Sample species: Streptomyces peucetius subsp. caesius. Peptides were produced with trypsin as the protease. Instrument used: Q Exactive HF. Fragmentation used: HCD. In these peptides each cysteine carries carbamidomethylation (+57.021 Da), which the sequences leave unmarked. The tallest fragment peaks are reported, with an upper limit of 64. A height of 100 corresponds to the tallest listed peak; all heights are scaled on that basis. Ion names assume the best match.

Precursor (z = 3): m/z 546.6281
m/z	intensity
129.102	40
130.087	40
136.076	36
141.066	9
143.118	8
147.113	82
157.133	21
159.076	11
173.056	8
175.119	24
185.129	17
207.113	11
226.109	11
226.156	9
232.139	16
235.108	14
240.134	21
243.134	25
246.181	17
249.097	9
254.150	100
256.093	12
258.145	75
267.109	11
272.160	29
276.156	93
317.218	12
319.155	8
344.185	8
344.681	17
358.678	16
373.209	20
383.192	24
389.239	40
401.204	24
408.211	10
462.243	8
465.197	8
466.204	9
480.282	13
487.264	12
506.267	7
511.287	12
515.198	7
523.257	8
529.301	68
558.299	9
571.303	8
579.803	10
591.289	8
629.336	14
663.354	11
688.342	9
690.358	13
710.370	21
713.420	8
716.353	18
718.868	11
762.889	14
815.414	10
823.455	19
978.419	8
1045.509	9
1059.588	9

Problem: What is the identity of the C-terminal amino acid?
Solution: That is lysine (K).

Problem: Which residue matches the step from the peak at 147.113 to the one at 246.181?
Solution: The spacing of 99.068 matches valine (V), whose residue mass is 99.068.

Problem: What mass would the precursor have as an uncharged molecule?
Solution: Result 1636.862 Da; calc: (m/z − 1.00728) × 3.

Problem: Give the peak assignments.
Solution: 147.11 (y1); 130.09 (y1-NH3); 129.10 (y1-H2O); 136.08 (imm(Y)); 710.37 (y6); 157.13 (a2); 823.46 (y7); 716.35 (b6); 246.18 (y2); 185.13 (b2); 358.68 (b6++); 762.89 (y13++); 480.28 (y4); 317.22 (y3); 663.35 (y11++); 718.87 (y12-NH3++); 408.21 (b7++); 815.41 (b7); 579.80 (b10++); 1059.59 (y9); 466.20 (AQHE internal); 688.34 (b12-NH3++); 465.20 (TEYA internal); 506.27 (b9-H2O++)

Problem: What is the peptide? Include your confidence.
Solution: IAQHEHVLTEYAVK (prob. 0.99)

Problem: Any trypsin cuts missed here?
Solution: None.